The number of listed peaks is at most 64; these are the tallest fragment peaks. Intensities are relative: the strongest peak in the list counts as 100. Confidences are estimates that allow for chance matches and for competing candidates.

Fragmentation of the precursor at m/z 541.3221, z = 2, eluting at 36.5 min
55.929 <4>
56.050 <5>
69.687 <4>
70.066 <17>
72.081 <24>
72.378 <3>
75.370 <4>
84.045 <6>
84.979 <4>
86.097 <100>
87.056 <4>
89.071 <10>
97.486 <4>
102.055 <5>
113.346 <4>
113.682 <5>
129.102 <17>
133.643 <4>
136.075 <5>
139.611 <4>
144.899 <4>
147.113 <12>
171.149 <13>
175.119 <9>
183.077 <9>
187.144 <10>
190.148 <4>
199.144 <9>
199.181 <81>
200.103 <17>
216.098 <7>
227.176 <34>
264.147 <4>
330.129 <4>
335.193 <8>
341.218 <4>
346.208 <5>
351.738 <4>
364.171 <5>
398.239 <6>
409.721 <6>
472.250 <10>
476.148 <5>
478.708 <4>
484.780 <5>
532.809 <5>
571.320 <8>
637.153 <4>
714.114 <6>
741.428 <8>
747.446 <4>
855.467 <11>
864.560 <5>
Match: ILNGIVHSTK
Posterior probability: 99%
Lower-ranked matches: none in contention
Formula: C48H84N14O14
Monoisotopic mass: 1080.6291 Da
Error: +0.5 ppm
Explained intensity: 61%
Cleavages seen: 8 of 9
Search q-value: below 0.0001
Protein: Small subunit ribosomal protein S11 (CNAG_00672, J9VHE4)
Location: 69-78
Organism: Cryptococcus neoformans
Labelled peaks:
* 72.08 = immonium V
* 86.10 = immonium L/I
* 87.06 = immonium N
* 129.10 = y1-H2O
* 147.11 = y1
* 199.18 = a2
* 227.18 = b2
* 335.19 = y3
* 341.22 = b3
* 398.24 = b4
* 472.25 = y4
* 484.78 = y9++
* 532.81 = p-NH3++
* 571.32 = y5
* 741.43 = y7
* 747.45 = b7
* 855.47 = y8

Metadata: organism=Cryptococcus neoformans VNI. Recorded for this sample: strain: clinical isolate 2807 (VNI); material: cytoplasmic protein extract of yeast cells; medium: minimal medium. Proteins were subjected to digestion with trypsin. Acquired on Q Exactive HF.